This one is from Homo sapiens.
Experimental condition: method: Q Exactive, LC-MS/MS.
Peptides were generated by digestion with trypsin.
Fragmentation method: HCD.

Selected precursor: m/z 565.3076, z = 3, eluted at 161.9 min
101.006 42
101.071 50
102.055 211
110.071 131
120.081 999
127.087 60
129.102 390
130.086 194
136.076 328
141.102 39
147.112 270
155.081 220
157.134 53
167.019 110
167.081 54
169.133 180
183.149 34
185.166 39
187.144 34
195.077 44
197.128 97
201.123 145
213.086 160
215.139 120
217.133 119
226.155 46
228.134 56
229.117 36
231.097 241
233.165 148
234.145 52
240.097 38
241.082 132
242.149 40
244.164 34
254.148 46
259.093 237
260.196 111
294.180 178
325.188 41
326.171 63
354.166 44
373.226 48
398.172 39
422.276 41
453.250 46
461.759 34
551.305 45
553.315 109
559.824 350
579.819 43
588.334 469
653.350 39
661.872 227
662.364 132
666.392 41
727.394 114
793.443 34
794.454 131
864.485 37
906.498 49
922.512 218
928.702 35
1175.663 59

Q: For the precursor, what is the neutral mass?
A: In daltons, 1692.901, from (m/z − 1.00728) × 3.

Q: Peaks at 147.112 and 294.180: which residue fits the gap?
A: The difference is 147.068, which corresponds to phenylalanine (F), residue mass 147.068.

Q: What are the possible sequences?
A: {"EEIFGPVQQIMKFK": "99%"}

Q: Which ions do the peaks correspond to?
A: 101.071 -> immonium Q | 102.055 -> a1 | 120.081 -> immonium F | 127.087 -> internal-GP-CO | 129.102 -> y1-H2O | 130.086 -> y1-NH3 | 147.112 -> y1 | 155.081 -> internal-GP | 169.133 -> internal-PV-CO | 197.128 -> internal-PV | 228.134 -> internal-VQ | 231.097 -> a2 | 241.082 -> b2-H2O | 242.149 -> internal-QI | 254.148 -> internal-GPV | 259.093 -> b2 | 294.180 -> y2 | 325.188 -> y5-NH3^2 | 354.166 -> b3-H2O | 373.226 -> internal-IMK | 422.276 -> y3 | 453.250 -> y7-NH3^2 | 461.759 -> y7^2 | 551.305 -> y9-NH3^2 | 553.315 -> y4 | 559.824 -> y9^2 | 579.819 -> y10-NH3^2 | 588.334 -> y10^2 | 653.350 -> y11-NH3^2 | 661.872 -> y11^2 | 666.392 -> y5 | 794.454 -> y6 | 922.512 -> y7 | 1175.663 -> y10